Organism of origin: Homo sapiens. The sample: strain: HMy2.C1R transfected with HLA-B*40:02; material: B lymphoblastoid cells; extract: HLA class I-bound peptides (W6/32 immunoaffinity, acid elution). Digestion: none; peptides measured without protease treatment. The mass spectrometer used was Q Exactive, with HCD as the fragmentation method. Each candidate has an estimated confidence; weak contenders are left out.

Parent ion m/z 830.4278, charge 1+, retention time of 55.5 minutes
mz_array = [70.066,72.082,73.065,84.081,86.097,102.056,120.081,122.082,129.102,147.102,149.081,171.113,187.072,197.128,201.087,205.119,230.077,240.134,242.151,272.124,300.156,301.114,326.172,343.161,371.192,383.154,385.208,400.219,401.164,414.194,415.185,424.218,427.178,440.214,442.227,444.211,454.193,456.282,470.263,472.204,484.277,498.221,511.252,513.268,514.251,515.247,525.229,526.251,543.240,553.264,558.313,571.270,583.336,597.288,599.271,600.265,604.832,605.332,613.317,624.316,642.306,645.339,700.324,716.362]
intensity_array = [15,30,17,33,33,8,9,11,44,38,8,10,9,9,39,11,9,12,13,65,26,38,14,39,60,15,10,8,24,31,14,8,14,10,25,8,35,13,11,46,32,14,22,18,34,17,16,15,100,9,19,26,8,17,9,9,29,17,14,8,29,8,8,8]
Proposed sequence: AEAEAAVGL [weak]; alternatively AEAEAVAVA [weak]
More than one sequence is compatible with the scan.
Peak labels for the leading candidate: 72.08 [imm V], 86.10 [imm L/I], 102.06 [imm E], 171.11 [y2-18], 201.09 [b2], 242.15 [int. AAV], 272.12 [b3], 343.16 [int. AEAA], 371.19 [int. EAAV], 383.15 [b4-18], 401.16 [b4], 444.21 [a5], 454.19 [b5-18], 472.20 [b5], 515.25 [a6], 525.23 [b6-18], 543.24 [b6], 642.31 [b7]